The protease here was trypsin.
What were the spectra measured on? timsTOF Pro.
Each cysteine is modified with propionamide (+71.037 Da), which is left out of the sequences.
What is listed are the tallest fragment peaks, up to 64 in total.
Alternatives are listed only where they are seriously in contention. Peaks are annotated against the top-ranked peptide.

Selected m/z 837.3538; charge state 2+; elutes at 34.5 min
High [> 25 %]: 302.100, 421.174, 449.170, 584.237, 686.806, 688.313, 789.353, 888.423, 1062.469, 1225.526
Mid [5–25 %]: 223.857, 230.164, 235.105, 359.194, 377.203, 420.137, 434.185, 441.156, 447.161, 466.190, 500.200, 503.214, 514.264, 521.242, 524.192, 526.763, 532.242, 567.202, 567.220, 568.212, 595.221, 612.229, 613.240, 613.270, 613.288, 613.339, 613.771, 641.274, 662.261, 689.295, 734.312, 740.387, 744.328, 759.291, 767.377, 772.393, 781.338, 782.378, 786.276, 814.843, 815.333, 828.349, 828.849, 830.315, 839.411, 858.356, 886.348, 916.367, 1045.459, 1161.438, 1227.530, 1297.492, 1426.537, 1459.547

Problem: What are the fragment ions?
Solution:
| m/z | ion |
|---|---|
| 302.100 | b3 |
| 359.194 | y3-H2O |
| 377.203 | y3 |
| 421.174 | a4 |
| 441.156 | int(CHE) |
| 449.170 | b4 |
| 514.264 | y4 |
| 584.237 | a5 |
| 612.229 | b5 |
| 613.270 | y9^2 |
| 613.771 | y9^2 M+1 |
| 686.806 | y10^2 |
| 688.313 | y5 |
| 744.328 | y11^2 |
| 786.276 | b6 |
| 789.353 | y6 |
| 828.349 | p-H2O^2 |
| 828.849 | p-NH3^2 |
| 888.423 | y7 |
| 1045.459 | y8-NH3 |
| 1062.469 | y8 |
| 1225.526 | y9 |
| 1297.492 | b10 |
| 1426.537 | b11 |

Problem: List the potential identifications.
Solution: GEDFYCVTCHETK 0.99

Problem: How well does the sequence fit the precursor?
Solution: From the calculated m/z, 837.3503, an error of +4.1 ppm follows.

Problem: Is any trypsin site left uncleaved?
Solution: Zero missed sites.

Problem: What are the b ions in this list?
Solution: b3, b4, b5, b6, b10 and b11.

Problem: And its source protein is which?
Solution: Four and a half LIM domains protein 1 (FHL1, Q13642), residues 145 to 157.